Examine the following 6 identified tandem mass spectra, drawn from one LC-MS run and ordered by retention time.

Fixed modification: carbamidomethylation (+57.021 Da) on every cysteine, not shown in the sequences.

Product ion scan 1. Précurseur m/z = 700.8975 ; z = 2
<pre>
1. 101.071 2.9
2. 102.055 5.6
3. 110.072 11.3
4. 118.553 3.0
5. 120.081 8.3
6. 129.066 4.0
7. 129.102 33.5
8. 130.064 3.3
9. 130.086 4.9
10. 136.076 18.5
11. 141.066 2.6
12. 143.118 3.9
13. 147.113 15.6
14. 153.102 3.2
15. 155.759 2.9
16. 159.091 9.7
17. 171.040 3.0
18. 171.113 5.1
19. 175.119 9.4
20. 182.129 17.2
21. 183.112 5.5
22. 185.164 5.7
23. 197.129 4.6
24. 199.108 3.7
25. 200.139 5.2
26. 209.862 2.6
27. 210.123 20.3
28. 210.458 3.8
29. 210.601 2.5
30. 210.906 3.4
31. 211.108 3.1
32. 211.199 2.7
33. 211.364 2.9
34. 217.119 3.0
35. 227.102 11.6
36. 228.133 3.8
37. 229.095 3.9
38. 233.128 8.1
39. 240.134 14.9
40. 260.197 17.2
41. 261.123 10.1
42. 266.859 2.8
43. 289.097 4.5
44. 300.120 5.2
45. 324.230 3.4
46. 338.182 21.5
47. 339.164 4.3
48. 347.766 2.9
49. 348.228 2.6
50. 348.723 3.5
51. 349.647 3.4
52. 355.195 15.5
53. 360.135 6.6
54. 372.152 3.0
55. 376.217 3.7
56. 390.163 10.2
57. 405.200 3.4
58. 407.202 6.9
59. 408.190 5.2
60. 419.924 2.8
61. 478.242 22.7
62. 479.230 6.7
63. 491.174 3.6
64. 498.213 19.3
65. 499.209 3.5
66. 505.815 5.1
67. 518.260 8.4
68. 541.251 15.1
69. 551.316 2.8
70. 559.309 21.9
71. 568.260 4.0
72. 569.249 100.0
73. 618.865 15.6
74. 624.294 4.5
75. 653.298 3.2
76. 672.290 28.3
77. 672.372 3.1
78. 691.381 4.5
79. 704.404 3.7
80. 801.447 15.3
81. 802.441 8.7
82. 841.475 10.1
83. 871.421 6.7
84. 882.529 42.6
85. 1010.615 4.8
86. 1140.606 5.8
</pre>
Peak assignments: 147.11 -> y1 +K, 260.20 -> y2 +L, 559.31 -> y5 +PSD, 882.53 -> y8 +PLL, 1010.62 -> y9 +K, 505.82 -> y9²⁺, 618.87 -> y11²⁺ +PE, 261.12 -> b2 +YP, 390.16 -> b3 +E, 518.26 -> b4 +K, 841.48 -> b7 +PLL, 1140.61 -> b10 +PSD, 129.10 -> y1-H2O, 130.09 -> y1-NH3, 372.15 -> b3-H2O, 233.13 -> a2, 691.38 -> prec-H2O²⁺, 300.12 -> int PSD, 324.23 -> int PLL, 355.20 -> int PEK, 102.06 -> Imm-E, 136.08 -> Imm-Y
Suggested sequence: YPEKPLLPSDLK selected as M+1
Match confidence: high
Formula: C66H106N14O19; Monoisotopic mass: 1398.7759 Da; Cleavages seen: 7 of 11; Organism: Marchantia polymorpha

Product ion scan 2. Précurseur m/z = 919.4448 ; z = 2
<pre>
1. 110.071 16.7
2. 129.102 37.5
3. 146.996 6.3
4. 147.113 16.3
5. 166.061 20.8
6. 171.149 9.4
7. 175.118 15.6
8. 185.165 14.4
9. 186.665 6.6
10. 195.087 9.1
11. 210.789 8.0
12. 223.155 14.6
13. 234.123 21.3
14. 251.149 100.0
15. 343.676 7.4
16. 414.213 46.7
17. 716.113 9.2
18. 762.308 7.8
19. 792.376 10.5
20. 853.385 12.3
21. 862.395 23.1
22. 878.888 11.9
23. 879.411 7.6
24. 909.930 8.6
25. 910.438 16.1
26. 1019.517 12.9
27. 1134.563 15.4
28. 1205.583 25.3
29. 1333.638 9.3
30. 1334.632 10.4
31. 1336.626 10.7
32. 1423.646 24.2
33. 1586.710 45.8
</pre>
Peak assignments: 147.11 -> y1 +K, 1019.52 -> y9, 1134.56 -> y10 +D, 1205.58 -> y11 +A, 1336.63 -> y12 +M, 1423.65 -> y13 +S, 1586.71 -> y14 +Y, 862.40 -> y15²⁺ +H, 251.15 -> b2 +LH, 414.21 -> b3 +Y, 129.10 -> y1-H2O, 853.39 -> y15-H2O²⁺, 223.16 -> a2, 909.93 -> prec-H2O²⁺, 910.44 -> prec-NH3²⁺, 110.07 -> Imm-H
Suggested sequence: LHYSMADQSTLENSIK selected as M+1
Match confidence: high
Formula: C78H125N21O28S; Monoisotopic mass: 1835.8724 Da; Cleavages seen: 8 of 15

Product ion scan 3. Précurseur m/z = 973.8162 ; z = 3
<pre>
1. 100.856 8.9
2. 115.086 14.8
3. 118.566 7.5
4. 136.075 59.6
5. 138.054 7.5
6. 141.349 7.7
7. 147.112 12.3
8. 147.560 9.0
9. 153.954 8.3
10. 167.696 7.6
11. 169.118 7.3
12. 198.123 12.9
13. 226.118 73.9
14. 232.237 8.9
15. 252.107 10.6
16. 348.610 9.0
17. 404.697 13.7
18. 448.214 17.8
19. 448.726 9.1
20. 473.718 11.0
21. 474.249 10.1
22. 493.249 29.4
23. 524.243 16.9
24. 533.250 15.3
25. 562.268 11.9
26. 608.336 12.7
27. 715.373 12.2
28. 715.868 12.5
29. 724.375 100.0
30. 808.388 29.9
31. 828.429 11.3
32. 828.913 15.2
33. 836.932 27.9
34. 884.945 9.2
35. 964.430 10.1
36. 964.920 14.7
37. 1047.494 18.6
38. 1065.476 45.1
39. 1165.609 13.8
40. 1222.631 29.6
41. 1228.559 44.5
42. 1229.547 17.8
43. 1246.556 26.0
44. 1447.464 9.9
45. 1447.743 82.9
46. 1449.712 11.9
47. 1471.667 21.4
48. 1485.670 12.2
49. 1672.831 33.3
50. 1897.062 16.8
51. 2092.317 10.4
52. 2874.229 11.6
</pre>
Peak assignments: 147.11 -> y1 +K, 608.34 -> y6, 1165.61 -> y11, 1222.63 -> y12 +G, 1447.74 -> y14 +PQ, 724.38 -> y14²⁺, 836.93 -> y16²⁺ +PQ, 252.11 -> b2 +NH, 493.25 -> b5 +AAV, 808.39 -> b8 +SVE, 404.70 -> b8²⁺, 448.21 -> b9²⁺ +S, 1246.56 -> b12 +STY, 1471.67 -> b14 +PQ, 715.37 -> y14-H2O²⁺, 715.87 -> y14-NH3²⁺, 1047.49 -> y20-NH3²⁺, 562.27 -> b6-H2O, 533.25 -> b11-H2O²⁺, 1228.56 -> b12-H2O, 198.12 -> int PQ-CO, 226.12 -> int PQ, 136.08 -> Imm-Y
Suggested sequence: NHAAVSVESSTYPQPQGSQTQLGGYALK selected as M+1
Match confidence: fairly high
Formula: C126H196N36O44; Monoisotopic mass: 2917.4206 Da; Cleavages seen: 10 of 27

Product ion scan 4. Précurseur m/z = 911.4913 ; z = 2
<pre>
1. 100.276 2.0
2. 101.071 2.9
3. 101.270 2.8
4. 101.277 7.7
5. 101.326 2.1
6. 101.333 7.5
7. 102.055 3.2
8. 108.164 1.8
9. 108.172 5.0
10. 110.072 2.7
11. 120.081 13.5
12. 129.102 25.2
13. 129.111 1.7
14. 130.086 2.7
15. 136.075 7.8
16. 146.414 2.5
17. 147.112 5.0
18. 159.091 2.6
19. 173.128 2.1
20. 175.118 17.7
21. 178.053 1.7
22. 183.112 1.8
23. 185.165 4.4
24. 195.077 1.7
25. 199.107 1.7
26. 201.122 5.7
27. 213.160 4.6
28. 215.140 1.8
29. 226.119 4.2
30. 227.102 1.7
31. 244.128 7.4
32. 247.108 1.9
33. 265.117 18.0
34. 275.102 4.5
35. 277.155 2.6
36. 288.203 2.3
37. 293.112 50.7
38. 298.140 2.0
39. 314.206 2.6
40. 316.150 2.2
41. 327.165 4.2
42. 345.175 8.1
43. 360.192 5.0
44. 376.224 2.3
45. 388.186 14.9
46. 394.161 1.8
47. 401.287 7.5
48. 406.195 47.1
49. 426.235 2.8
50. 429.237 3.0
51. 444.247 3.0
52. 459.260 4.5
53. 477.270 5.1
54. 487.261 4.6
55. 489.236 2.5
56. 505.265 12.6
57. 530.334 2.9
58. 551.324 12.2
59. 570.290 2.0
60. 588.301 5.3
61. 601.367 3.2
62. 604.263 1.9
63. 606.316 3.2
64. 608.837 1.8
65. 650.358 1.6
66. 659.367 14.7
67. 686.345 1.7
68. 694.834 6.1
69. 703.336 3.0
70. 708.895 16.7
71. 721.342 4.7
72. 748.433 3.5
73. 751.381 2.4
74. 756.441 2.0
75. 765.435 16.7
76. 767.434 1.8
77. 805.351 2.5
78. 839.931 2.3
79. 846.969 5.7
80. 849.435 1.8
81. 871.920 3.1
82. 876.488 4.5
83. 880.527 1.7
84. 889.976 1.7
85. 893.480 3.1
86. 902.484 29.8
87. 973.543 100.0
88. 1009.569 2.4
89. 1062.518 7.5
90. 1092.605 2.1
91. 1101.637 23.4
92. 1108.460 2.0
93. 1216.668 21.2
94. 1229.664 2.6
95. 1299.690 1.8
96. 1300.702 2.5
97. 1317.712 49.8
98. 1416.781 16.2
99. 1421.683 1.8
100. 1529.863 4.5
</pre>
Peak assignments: 175.12 -> y1 +R, 288.20 -> y2 +I, 401.29 -> y3 +I, 530.33 -> y4 +E, 601.37 -> y5 +A, 748.43 -> y6 +F, 876.49 -> y7 +Q, 973.54 -> y8 +P, 1101.64 -> y9 +K, 551.32 -> y9²⁺, 1216.67 -> y10 +N[Deamidated], 608.84 -> y10²⁺, 1317.71 -> y11 +T, 659.37 -> y11²⁺, 1416.78 -> y12 +V, 708.90 -> y12²⁺, 1529.86 -> y13 +L, 765.44 -> y13²⁺, 846.97 -> y14²⁺ +Y, 293.11 -> b2 +EY, 406.20 -> b3 +L, 505.27 -> b4 +V, 606.32 -> b5 +T, 721.34 -> b6 +N[Deamidated], 849.44 -> b7 +K, 1421.68 -> b12, 1299.69 -> y11-H2O, 1300.70 -> y11-NH3, 650.36 -> y11-H2O²⁺, 756.44 -> y13-H2O²⁺, 275.10 -> b2-H2O, 388.19 -> b3-H2O, 588.30 -> b5-H2O, 703.34 -> b6-H2O, 102.06 -> a1, 265.12 -> a2, 477.27 -> a4, 902.48 -> prec-H2O²⁺, 173.13 -> int VT-CO, 183.11 -> int VT-H2O, 185.17 -> int LV-CO, 201.12 -> int VT, 213.16 -> int LV, 226.12 -> int PQ, 244.13 -> int N[Deamidated]K, 277.16 -> int YL, 298.14 -> int VTN[Deamidated]-H2O, 314.21 -> int LVT, 316.15 -> int VTN[Deamidated], 327.17 -> int TN[Deamidated]K-H2O, 345.18 -> int TN[Deamidated]K, 376.22 -> int YLV, 444.25 -> int VTN[Deamidated]K, 686.35 -> int PQFAEI, 101.07 -> Imm-Q, 120.08 -> Imm-F, 136.08 -> Imm-Y
Suggested sequence: EYLVTN[Deamidated]KPQFAEIIR
Match confidence: high
Formula: C84H132N20O25; Monoisotopic mass: 1820.9673 Da; Cleavages seen: 14 of 14

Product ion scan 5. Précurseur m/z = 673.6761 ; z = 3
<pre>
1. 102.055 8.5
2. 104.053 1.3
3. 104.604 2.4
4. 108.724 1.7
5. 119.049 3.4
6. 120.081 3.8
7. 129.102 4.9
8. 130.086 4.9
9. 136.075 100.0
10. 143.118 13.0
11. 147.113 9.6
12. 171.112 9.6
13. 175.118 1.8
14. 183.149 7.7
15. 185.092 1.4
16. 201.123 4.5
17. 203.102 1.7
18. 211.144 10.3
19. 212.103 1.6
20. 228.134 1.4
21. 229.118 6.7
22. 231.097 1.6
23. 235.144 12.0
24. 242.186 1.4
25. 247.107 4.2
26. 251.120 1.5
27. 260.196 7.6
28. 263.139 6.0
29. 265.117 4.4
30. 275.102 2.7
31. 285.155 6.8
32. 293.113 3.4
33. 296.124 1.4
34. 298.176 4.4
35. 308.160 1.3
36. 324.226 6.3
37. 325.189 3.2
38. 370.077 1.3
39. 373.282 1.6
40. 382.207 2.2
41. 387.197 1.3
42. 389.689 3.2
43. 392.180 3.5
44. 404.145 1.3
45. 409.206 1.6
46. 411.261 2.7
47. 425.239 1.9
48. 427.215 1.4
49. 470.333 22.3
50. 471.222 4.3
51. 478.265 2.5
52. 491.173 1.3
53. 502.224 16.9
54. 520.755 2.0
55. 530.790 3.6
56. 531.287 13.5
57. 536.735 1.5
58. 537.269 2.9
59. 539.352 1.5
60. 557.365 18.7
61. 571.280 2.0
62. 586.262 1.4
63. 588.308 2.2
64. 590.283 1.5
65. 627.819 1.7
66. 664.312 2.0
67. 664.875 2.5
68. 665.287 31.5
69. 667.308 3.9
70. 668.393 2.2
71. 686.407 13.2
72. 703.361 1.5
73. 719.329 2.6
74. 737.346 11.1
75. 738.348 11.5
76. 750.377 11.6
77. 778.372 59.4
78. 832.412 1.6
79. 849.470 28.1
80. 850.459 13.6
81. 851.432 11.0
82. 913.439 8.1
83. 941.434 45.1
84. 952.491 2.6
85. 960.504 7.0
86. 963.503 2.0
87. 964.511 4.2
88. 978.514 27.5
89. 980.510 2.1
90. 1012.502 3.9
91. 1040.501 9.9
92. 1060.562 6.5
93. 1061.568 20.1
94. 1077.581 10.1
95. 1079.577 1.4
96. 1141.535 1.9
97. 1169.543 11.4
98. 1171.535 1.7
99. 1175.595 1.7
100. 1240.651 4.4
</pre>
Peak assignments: 147.11 -> y1 +K, 260.20 -> y2 +L, 373.28 -> y3 +L, 470.33 -> y4 +P, 557.37 -> y5 +S, 686.41 -> y6 +E, 849.47 -> y7 +Y, 425.24 -> y7²⁺, 978.51 -> y8 +E, 1077.58 -> y9 +V, 1240.65 -> y10 +Y, 387.20 -> b3 +RTE, 502.22 -> b4 +D, 665.29 -> b5 +Y, 778.37 -> b6 +I, 389.69 -> b6²⁺, 941.43 -> b7 +Y, 471.22 -> b7²⁺, 1040.50 -> b8 +V, 520.76 -> b8²⁺, 1169.54 -> b9 +E, 129.10 -> y1-H2O, 130.09 -> y1-NH3, 242.19 -> y2-H2O, 539.35 -> y5-H2O, 668.39 -> y6-H2O, 960.50 -> y8-H2O, 1060.56 -> y9-NH3, 750.38 -> a6, 913.44 -> a7, 1012.50 -> a8, 183.15 -> int PL-CO, 185.09 -> int SP, 201.12 -> int VE-CO, 203.10 -> int TE-CO, 211.14 -> int PL, 229.12 -> int VE, 231.10 -> int TE, 235.14 -> int YV-CO, 263.14 -> int YV, 265.12 -> int EY-CO, 275.10 -> int EY-H2O, 293.11 -> int EY, 298.18 -> int SPL, 324.23 -> int PLL, 392.18 -> int DYI, 411.26 -> int SPLL, 427.22 -> int ESPL, 102.06 -> Imm-E, 136.08 -> Imm-Y, 1061.57 -> y9-NH3 iso1
Suggested sequence: RTEDYIYVEYESPLLK selected as M+1
Match confidence: high
Formula: C93H140N20O30; Monoisotopic mass: 2017.0044 Da; Cleavages seen: 13 of 15

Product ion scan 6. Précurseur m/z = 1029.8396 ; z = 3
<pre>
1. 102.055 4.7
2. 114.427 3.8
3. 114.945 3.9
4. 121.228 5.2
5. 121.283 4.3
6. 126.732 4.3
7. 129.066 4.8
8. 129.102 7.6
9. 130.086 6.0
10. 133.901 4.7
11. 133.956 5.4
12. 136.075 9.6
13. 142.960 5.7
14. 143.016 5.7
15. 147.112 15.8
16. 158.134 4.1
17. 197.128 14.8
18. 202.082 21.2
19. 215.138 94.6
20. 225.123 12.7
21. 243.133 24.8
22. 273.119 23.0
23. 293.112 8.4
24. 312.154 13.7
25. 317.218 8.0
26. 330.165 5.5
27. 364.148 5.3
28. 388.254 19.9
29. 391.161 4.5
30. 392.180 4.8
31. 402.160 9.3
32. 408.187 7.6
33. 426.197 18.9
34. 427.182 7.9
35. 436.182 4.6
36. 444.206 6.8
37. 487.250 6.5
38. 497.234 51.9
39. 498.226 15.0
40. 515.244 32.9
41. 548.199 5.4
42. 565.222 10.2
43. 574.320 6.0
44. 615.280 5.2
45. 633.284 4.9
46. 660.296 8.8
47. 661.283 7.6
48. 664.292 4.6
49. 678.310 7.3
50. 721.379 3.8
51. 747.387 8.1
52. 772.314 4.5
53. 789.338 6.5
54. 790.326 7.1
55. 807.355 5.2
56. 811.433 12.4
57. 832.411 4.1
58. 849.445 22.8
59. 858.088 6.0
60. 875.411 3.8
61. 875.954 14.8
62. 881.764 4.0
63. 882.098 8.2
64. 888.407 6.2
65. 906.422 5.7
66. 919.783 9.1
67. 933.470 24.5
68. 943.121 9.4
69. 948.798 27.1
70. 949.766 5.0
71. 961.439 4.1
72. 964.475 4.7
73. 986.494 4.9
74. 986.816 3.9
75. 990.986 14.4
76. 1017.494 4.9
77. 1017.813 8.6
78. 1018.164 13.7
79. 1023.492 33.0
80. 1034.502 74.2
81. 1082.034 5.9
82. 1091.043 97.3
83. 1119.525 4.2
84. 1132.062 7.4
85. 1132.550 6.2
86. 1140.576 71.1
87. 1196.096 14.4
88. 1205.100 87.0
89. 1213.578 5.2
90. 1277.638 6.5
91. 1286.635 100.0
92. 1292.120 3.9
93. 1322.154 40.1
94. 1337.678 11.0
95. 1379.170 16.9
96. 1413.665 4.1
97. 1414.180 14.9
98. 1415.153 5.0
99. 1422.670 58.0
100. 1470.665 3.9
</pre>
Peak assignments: 147.11 -> y1 +K, 317.22 -> y3 +GI, 388.25 -> y4 +A, 574.32 -> y6 +GE, 721.38 -> y7 +F, 849.45 -> y8 +Q, 964.48 -> y9 +D, 1337.68 -> y12 +PLY, 747.39 -> y13²⁺ +R, 811.43 -> y14²⁺ +K, 875.95 -> y15²⁺ +E, 933.47 -> y16²⁺ +D, 990.99 -> y17²⁺ +D, 1034.50 -> y18²⁺ +S, 1091.04 -> y19²⁺ +L, 1140.58 -> y20²⁺ +V, 1205.10 -> y21²⁺ +E, 1286.64 -> y22²⁺ +Y, 1322.15 -> y23²⁺ +A, 1379.17 -> y24²⁺ +N, 919.78 -> y24³⁺, 1422.67 -> y25²⁺ +S, 948.80 -> y25³⁺, 243.13 -> b2 +EI, 330.17 -> b3 +S, 444.21 -> b4 +N, 515.24 -> b5 +A, 678.31 -> b6 +Y, 807.36 -> b7 +E, 906.42 -> b8 +V, 875.41 -> b15²⁺, 1119.53 -> b19²⁺, 129.10 -> y1-H2O, 130.09 -> y1-NH3, 832.41 -> y8-NH3, 1082.03 -> y19-H2O²⁺, 1132.06 -> y20-NH3²⁺, 1196.10 -> y21-H2O²⁺, 1277.64 -> y22-H2O²⁺, 1413.67 -> y25-H2O²⁺, 225.12 -> b2-H2O, 312.15 -> b3-H2O, 426.20 -> b4-H2O, 427.18 -> b4-NH3, 497.23 -> b5-H2O, 498.23 -> b5-NH3, 660.30 -> b6-H2O, 661.28 -> b6-NH3, 789.34 -> b7-H2O, 790.33 -> b7-NH3, 888.41 -> b8-H2O, 102.06 -> a1, 215.14 -> a2, 487.25 -> a5, 1023.49 -> prec-H2O³⁺, 129.07 -> int AG, 202.08 -> int SN, 273.12 -> int SNA, 293.11 -> int YE, 364.15 -> int AYE, 391.16 -> int DQF, 392.18 -> int YEV, 436.18 -> int SNAY, 136.08 -> Imm-Y
Suggested sequence: EISNAYEVLSDDEKRPLYDQFGEAGIK selected as M+1
Match confidence: high
Formula: C136H208N34O48; Monoisotopic mass: 3085.4880 Da; Cleavages seen: 21 of 26; Organism: Marchantia polymorpha

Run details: The sample was taken from Marchantia polymorpha. The sample: run type: fraction series; material: thallus with rhizoids; pooled conditions: Tak-1, Tak-2, Mpfer-1, Mpmri-1; extract: strong cation exchange fractionation; fraction: SCX fraction 8. Protein cleavage by trypsin. How were the spectra acquired? On Q Exactive Plus, using HCD.